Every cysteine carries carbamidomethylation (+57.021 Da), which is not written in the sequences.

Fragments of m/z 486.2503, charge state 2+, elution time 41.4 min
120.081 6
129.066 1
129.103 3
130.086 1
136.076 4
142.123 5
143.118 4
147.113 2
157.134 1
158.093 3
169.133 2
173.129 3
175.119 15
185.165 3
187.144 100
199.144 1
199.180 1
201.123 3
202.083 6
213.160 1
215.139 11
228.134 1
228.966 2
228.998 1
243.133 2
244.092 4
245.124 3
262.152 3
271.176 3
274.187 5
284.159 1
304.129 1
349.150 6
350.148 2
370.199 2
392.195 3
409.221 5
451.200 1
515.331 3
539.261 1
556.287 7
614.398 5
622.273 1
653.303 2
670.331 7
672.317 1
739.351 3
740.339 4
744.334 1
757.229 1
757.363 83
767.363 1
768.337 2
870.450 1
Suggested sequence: TISNFFSR - 99%
Modified residues: none; Error: -1.2 ppm; Intensity explained: 80%; Measured neutral mass: 970.486 Da; Residues whose order the peaks leave open: none
Annotated peaks: 175.119: y1, 262.152: y2, 409.221: y3, 556.287: y4, 670.331: y5, 757.363: y6, 870.450: y7, 215.139: b2, 158.093: y1-NH3, 245.124: y2-NH3, 392.195: y3-NH3, 539.261: y4-NH3, 653.303: y5-NH3, 739.351: y6-H2O, 740.339: y6-NH3, 284.159: b3-H2O, 187.144: a2, 173.129: IS-CO internal, 201.123: IS internal, 202.083: SN internal, 349.150: SNF internal, 120.081: immonium F

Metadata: Conditions of this sample: organism: Metallosphaera javensis; material: whole cells; treatment: none (host monoculture). Proteins were cut into peptides with trypsin. The measurements used Orbitrap Exploris 480 as the mass spectrometer and HCD for fragmentation.